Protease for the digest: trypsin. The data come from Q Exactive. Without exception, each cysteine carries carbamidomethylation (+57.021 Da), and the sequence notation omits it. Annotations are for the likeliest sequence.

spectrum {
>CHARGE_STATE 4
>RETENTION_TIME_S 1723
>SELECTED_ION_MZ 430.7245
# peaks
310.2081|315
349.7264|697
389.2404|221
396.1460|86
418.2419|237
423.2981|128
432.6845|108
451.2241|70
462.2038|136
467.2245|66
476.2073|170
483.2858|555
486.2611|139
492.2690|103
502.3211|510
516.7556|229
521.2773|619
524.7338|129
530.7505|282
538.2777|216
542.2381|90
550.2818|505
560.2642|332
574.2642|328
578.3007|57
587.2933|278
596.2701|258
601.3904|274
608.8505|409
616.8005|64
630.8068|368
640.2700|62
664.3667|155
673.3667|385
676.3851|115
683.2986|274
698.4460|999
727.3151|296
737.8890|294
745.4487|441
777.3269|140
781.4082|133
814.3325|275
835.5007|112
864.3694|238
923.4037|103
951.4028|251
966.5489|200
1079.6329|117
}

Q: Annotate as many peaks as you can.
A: 389.2404 y3, 502.3211 y4, 601.3904 y5, 698.4460 y6, 349.7264 y6^2, 835.5007 y7, 966.5489 y8, 1079.6329 y9, 608.8505 y10^2, 673.3667 y11^2, 737.8890 y12^2, 492.2690 y12^3, 781.4082 y13^2, 521.2773 y13^3, 550.2818 y14^3, 664.3667 y11-H2O^2, 423.2981 int(PVLI)

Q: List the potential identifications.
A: ASSEEHLMHPVLIEK
Conf.: very strong, 99%

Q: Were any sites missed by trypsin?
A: None.